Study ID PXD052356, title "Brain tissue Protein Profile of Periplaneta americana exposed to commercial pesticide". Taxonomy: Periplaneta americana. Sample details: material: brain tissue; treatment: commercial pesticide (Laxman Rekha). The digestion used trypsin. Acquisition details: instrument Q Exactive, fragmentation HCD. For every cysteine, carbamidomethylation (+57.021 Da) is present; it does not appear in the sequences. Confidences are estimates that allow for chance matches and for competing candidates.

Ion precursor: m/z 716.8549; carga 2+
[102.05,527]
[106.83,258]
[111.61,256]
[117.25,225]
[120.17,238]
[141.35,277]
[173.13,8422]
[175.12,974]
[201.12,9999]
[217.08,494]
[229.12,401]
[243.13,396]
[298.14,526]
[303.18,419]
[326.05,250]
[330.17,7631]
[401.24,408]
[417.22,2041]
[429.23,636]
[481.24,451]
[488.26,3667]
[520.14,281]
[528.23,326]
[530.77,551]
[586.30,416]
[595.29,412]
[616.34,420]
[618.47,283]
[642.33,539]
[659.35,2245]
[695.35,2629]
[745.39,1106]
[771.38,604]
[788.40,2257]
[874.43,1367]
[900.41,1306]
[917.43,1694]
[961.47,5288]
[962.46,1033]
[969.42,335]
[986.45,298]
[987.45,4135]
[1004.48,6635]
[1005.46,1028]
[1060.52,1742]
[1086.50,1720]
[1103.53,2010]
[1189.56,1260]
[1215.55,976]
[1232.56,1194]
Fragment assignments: 175.12 is y1 | 303.18 is y2 | 417.22 is y3 | 488.26 is y4 | 659.35 is y5 | 788.40 is y6 | 917.43 is y7 | 1004.48 is y8 | 1103.53 is y9 | 201.12 is b2 | 330.17 is b3 | 429.23 is b4 | 642.33 is y5-17 | 771.38 is y6-17 | 900.41 is y7-17 | 986.45 is y8-18 | 987.45 is y8-17 | 1086.50 is y9-17 | 1215.55 is y10-17 | 173.13 is a2 | 401.24 is a4 | 217.08 is int(SE) | 229.12 is int(EV) | 243.13 is int(LE) | 102.05 is Imm-E
Candidates:
1. SLEVSEEK[Carbamyl]ANQR | probable, 90%
Modifications: carbamylation on K8
Elemental formula: C57H97N19O24
Mass error: -0.1 ppm
Matched intensity: 73%
Cleavages seen: 10 of 11
Observed mass: 1431.695 Da